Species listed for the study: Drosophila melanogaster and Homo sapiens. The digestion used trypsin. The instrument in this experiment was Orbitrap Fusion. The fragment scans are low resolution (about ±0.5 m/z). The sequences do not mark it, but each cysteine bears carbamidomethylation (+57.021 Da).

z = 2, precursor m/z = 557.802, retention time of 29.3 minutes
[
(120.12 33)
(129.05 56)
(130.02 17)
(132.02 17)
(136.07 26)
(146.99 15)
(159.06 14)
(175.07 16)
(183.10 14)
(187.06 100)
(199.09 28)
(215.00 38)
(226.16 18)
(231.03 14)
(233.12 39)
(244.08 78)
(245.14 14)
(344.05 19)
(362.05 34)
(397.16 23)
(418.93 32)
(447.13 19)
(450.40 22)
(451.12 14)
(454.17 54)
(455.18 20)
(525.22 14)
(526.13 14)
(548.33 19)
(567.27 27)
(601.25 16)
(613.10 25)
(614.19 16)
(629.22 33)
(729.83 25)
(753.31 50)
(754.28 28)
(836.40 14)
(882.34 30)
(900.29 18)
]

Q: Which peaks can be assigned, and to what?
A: {"129.05": "y1-H2O", "146.99": "y1", "159.06": "imm(W)", "187.06": "a2", "215.00": "b2", "226.16": "y2-H2O", "244.08": "y2", "344.05": "b3-H2O", "362.05": "b3", "451.12": "y7++", "454.17": "y4", "455.18": "y4 iso1", "567.27": "y5", "753.31": "y6", "754.28": "y6 iso1", "900.29": "y7"}

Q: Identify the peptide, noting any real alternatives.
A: DVM[+15.9949]WLPLPK (prob. 0.99)

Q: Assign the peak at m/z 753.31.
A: The identity of the m/z 753.31 peak is y6: the last 6 residues (WLPLPK), charge 1+.